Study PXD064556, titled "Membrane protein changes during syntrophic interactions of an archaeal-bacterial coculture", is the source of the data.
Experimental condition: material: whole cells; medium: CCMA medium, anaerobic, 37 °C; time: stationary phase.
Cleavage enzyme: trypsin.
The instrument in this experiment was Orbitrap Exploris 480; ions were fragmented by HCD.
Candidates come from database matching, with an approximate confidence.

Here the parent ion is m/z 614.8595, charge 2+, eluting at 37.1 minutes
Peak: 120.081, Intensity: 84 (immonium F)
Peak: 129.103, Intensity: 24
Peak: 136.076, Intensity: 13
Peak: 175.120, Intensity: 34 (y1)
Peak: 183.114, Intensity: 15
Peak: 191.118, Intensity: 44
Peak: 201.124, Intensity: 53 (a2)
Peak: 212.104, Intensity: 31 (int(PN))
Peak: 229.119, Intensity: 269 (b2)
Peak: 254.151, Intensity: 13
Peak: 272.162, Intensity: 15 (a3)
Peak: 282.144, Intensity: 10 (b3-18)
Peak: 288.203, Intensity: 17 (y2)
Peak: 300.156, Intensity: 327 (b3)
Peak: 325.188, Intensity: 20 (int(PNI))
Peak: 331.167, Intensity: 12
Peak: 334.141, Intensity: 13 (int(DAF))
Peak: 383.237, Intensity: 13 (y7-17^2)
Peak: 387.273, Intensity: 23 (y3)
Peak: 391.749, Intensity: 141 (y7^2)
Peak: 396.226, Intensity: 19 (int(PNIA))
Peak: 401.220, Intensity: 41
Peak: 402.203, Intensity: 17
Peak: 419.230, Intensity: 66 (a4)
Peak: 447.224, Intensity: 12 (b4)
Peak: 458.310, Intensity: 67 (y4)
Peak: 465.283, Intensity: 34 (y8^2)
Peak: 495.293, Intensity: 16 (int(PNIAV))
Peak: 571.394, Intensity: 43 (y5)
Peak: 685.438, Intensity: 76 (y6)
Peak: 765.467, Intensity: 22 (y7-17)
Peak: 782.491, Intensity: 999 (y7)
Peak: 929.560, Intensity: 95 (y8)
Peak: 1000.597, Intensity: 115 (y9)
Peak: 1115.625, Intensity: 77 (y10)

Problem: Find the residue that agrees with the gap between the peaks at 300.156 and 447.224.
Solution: Peak-to-peak difference 147.068; matches phenylalanine (F), residue mass 147.068.

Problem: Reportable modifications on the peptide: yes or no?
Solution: No modification to report.

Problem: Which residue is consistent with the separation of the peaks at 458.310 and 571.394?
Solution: Measured gap 113.084 versus residue mass 113.084: a match to leucine or isoleucine (L/I).

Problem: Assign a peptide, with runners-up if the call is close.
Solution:
1) LDAFPNIAVLR, very high

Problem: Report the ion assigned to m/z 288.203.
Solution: m/z 288.203 represents y2, namely the last 2 residues (LR), charge 1+.

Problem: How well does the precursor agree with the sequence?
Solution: theoretical_mz=614.8561; error=+5.6 ppm.

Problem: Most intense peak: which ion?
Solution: Identity of m/z 782.491: y7 - the last 7 residues (PNIAVLR), charge 1+.

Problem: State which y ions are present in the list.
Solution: y1, y2, y3, y4, y5, y6, y7, y8, y9 and y10.